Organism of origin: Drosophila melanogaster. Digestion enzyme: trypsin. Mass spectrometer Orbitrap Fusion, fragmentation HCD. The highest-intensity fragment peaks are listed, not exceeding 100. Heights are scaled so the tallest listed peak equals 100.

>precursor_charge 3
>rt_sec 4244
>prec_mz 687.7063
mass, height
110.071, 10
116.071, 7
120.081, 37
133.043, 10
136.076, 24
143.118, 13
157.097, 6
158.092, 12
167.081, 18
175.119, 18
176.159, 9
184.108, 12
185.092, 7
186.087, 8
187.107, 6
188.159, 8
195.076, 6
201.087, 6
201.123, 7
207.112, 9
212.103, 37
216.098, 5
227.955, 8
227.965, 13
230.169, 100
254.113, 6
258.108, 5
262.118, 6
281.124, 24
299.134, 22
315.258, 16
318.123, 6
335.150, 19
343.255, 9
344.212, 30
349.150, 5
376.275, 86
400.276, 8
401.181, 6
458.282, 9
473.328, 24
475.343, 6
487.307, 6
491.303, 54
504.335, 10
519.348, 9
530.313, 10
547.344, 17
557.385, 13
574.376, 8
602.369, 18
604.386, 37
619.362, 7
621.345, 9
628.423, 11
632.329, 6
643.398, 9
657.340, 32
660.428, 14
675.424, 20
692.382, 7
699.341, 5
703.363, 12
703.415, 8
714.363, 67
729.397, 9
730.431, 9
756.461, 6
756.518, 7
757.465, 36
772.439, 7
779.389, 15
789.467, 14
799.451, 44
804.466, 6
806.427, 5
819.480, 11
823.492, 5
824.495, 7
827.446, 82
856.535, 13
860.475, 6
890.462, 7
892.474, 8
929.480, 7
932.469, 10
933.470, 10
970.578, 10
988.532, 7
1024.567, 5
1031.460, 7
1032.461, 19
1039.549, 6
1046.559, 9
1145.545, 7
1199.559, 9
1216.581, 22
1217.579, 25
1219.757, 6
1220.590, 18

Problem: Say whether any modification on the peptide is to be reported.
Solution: Modified: yes (a TMT 6/10/11-plex tag on the N-terminus and a TMT 6/10/11-plex tag on K15).

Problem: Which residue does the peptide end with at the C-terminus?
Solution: Lysine [K].

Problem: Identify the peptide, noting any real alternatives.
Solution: [TMT6plex]-NPTDGLPNSFNALDK[TMT6plex]
Chance of being right: 0.99
Alternatives: n/a

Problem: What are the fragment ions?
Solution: 376.275: y1+, 491.303: y2+, 604.386: y3+, 675.424: y4+, 789.467: y5+, 344.212: b1+, 657.340: b4+, 714.363: b5+, 827.446: b6+, 772.439: y5-NH3+, 799.451: a6+, 281.124: PNS-H2O internal, 299.134: PNS internal, 349.150: NSF internal, 120.081: F immonium, 230.169: tag ion

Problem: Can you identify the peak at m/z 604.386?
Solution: The ion y3+ accounts for m/z 604.386: the last 3 residues (LDK), charge 1+.